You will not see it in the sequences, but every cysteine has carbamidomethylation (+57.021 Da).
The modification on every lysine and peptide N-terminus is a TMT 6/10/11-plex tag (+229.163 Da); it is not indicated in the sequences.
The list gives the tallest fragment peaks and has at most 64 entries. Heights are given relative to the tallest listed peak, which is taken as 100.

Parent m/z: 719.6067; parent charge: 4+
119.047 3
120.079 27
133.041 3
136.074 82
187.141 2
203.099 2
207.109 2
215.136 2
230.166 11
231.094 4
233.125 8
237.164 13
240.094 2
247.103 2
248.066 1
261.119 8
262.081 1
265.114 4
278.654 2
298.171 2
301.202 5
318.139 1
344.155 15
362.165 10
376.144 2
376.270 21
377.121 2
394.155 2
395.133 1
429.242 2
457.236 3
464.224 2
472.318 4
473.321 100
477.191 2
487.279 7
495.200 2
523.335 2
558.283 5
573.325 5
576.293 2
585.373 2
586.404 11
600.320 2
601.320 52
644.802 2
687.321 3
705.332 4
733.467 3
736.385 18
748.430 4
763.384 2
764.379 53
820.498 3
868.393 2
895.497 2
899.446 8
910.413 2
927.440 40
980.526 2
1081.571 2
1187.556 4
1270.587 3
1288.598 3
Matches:
- AWNYYPYTITEYTCSFLPK: 0.99
Modified residues: only the fixed ones | Intensity explained: 92% | Backbone bonds with an ion: 14 of 18 | Source protein: Cytoplasmic phosphatidylinositol transfer protein 1 (Pitpnc1, Q8K4R4) | Position in protein: 86-104 | Species: Mus musculus
Fragment matches: 473.32 = y2 | 136.07 = imm Y | 764.38 = b4 | 601.32 = b3 | 927.44 = b5 | 120.08 = imm F | 376.27 = y1 | 736.39 = a4 | 344.16 = int. PYT-H2O | 237.16 = y2^2+ | 230.17 = intact tag | 586.40 = y3 | 362.17 = int. PYT | 233.13 = int. YP-CO | 899.45 = a5 | 261.12 = int. YP | 487.28 = b2 | 301.20 = b1 | 573.33 = a3 | 231.09 = int. TE | 265.11 = int. YT | 705.33 = int. PYTITE | 1187.56 = b7 | 820.50 = y5 | 1288.60 = b8 | 733.47 = y4 | 1270.59 = b8-H2O | 133.04 = imm C(cam) | 187.14 = int. TI-CO | 394.16 = int. TEY | 980.53 = y6 | 247.10 = int. YT-H2O | 377.12 = int. CSF-H2O | 376.14 = int. TEY-H2O | 910.41 = b5-NH3 | 215.14 = int. TI | 1081.57 = y7 | 576.29 = int. PYTIT | 203.10 = int. TE-CO | 495.20 = int. TEYT | 262.08 = int. TC | 248.07 = int. CS | 395.13 = int. CSF

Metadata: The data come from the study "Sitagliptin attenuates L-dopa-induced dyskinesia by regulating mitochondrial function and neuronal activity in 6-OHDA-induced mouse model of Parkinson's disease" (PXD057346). The origin of the sample is Mus musculus. Experimental condition: run type: fraction series; material: striatum; mixed conditions: vehicle + L-dopa and sitagliptin + L-dopa; fraction: fraction 01. Proteins were proteolysed with trypsin. Measured on Orbitrap Exploris 240 (HCD).